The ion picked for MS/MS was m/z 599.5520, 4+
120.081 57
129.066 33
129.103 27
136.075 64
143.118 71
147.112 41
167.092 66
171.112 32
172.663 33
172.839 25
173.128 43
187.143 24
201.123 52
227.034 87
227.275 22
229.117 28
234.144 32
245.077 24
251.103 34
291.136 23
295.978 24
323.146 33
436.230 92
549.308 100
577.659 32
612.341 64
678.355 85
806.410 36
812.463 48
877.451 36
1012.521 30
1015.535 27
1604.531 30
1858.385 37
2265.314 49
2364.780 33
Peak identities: y1 at 147.11; y2 at 234.14; y5 at 612.34; y7 at 812.46; b2 at 323.15; b3 at 436.23; b4 at 549.31; b5 at 678.36; b6 at 806.41; b7 at 877.45; y1-H2O at 129.10; a1 at 167.09; internal-AV-CO at 143.12; internal-AV at 171.11; internal-TV-CO at 173.13; internal-TV at 201.12; internal-VE at 229.12; internal-ED at 245.08; Imm-Y at 136.08
Rank 1: [Carbamidomethyl]-HQILEQAVEDYAETVHQLSK, medium, 70%; or H[Carbamidomethyl]QILEQAVEDYAETVHQLSK, very low, 5%
Localization is not certain.
Neutral mass: 2394.179 Da

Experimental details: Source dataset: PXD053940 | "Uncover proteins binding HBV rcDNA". The biological source of the sample is Homo sapiens. Recorded for this sample: strain: HepG2-NTCP-K7; material: cell extract; time: 5 min; extract: streptavidin bead pull-down, urea elution. Digestion of the proteins employed trypsin. Instrument = Orbitrap Exploris 480; fragmentation = HCD.